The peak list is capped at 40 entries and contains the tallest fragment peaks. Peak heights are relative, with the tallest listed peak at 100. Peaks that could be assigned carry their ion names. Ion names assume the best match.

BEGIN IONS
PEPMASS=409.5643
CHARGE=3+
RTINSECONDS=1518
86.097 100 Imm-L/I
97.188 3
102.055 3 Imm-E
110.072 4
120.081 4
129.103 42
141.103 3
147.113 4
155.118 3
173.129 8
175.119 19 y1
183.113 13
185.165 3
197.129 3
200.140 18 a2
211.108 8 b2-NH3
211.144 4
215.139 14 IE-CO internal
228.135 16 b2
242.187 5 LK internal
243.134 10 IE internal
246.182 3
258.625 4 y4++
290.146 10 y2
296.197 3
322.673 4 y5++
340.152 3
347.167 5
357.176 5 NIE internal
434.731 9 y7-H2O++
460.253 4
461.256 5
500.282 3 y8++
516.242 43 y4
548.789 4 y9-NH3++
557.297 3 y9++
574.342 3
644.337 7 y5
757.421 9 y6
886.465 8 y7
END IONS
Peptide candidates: {"LNIELKPEDR": "confident, 99%"}
Modified residues: none | Monoisotopic mass: 1225.6667 Da | Mass error: +3.6 ppm | Bond coverage: 8 of 9 | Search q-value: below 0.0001 | Neutral mass: 1225.671 Da | Stretches of unproven order: P7-E8

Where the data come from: Digestion protease: trypsin. Instrument: Q Exactive HF.